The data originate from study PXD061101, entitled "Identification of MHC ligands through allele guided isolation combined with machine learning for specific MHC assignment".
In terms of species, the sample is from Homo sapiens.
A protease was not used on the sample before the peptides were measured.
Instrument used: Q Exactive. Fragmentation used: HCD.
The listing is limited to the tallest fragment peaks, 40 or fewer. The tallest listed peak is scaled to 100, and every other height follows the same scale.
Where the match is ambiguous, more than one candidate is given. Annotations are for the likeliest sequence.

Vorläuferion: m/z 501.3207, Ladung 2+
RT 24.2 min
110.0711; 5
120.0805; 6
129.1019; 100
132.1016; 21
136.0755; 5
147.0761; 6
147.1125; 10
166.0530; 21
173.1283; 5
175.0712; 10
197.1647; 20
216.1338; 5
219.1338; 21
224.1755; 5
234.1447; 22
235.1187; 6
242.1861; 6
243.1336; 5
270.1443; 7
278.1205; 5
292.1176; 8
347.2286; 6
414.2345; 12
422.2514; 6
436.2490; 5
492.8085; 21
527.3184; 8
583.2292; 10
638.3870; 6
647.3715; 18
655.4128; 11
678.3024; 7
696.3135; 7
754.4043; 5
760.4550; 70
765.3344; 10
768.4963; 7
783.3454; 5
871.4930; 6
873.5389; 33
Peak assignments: 147.11 [y1 +K], 234.14 [y2 +S], 347.23 [y3 +I], 647.37 [y6 +SNV], 760.46 [y7 +L], 873.54 [y8 +I], 242.19 [b2 +KI], 655.41 [b6], 768.50 [b7 +I], 129.10 [y1-H2O], 216.13 [y2-H2O], 224.18 [b2-H2O], 638.39 [b6-NH3], 492.81 [prec-NH3²⁺], 414.23 [internal LSNV]
Assignment: KILSNVISK - very strong, 99%
Formula: C45H84N12O13 | Monoisotopic mass: 1000.6281 Da | Precursor mass error: -1.2 ppm | Explained intensity: 60% | Taxon: Homo sapiens | Order not fixed by the main ion series: S4-V6